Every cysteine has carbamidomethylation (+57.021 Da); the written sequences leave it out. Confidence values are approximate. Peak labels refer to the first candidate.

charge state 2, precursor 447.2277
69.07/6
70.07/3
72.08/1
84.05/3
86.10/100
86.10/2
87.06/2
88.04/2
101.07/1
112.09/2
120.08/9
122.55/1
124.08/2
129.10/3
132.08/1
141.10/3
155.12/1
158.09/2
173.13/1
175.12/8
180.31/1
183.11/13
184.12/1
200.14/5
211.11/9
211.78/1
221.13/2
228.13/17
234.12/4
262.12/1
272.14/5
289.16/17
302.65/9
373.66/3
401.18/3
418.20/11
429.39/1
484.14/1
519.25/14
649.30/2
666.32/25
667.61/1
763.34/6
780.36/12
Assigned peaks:
175.12 y1 +R
289.16 y2 +N
418.20 y3 +E
519.25 y4 +T
666.32 y5 +F
780.36 y6 +N
228.13 b2 +IN
158.09 y1-NH3
272.14 y2-NH3
401.18 y3-NH3
763.34 y6-NH3
211.11 b2-NH3
200.14 a2
234.12 internal NF-CO
262.12 internal NF
84.05 imm(E-H2O)
86.10 imm(L/I)
87.06 imm(N)
112.09 imm(R-NH3)
120.08 imm(F)
Rank 1: INFTENR
Confidence: 99%
Monoisotopic mass: 892.4403 Da

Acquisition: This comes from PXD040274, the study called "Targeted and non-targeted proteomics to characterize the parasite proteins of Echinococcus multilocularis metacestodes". Sample species: Echinococcus multilocularis. Experimental condition: material: metacestode vesicle tissue; method: nanoLC C18, Q Exactive, data-dependent label-free. Proteins were proteolysed with trypsin. Which fragmentation method? HCD.